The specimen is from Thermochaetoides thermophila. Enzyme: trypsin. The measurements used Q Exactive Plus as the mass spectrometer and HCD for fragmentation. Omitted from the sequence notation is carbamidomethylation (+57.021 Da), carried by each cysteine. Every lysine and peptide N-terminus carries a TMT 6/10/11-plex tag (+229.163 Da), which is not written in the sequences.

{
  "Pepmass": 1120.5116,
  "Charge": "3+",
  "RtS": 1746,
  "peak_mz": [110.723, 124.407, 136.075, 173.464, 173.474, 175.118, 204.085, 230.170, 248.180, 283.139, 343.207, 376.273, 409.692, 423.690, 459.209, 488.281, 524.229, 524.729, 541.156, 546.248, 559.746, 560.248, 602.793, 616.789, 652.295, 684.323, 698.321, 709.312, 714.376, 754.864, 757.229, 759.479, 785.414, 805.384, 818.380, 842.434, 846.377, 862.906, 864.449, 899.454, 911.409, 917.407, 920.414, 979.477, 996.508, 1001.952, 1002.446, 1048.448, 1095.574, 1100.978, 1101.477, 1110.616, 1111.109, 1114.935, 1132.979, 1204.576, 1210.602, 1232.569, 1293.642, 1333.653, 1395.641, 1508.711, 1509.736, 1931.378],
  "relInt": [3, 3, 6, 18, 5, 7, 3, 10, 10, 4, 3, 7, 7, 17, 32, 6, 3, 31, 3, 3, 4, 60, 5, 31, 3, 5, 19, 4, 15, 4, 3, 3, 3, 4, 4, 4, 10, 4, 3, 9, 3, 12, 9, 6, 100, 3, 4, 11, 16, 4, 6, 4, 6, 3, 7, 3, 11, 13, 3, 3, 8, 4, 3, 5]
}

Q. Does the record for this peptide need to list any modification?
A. Yes, the following: oxidation on M16.

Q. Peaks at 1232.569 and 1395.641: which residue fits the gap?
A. They sit 163.072 apart, and that matches tyrosine (Y) (residue mass 163.063).

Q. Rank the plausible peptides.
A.
- DFCGHAMALYLTDDYM[Oxidation]DVPGGAPEAIER	99%

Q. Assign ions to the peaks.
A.
mz,ion
136.08,immonium Y
175.12,y1
230.17,intact tag
283.14,int. PGGA
423.69,b5^2
459.21,b6^2
488.28,y4
524.73,b7^2
541.16,int. DDYM[Oxidation]
560.25,b8^2
616.79,b9^2
652.30,b3
698.32,b10^2
709.31,b4
714.38,y6
754.86,b11^2
785.41,y7
805.38,b12^2
818.38,a5
842.43,y8
846.38,b5
862.91,b13^2
899.45,y9
911.41,b14-H2O^2
917.41,b6
920.41,b14^2
979.48,y10-NH3
996.51,y10
1001.95,b15^2
1002.45,b15^2 iso1
1048.45,b7
1095.57,y11
1101.48,b8-H2O
1132.98,b17^2
1204.58,a9
1210.60,y12
1232.57,b9
1293.64,y13-CH4SO
1395.64,b10
1508.71,b11

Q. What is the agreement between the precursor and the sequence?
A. The error is -0.5 ppm, given a calculated m/z of 1120.5122.

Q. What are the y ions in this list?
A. y1, y4, y6, y7, y8, y9, y10, y11 and y12.

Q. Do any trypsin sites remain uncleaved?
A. No missed sites.

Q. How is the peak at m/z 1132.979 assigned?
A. The ion b17^2 accounts for m/z 1132.979: the first 17 residues (DFCGHAMALYLTDDYMD), charge 2+.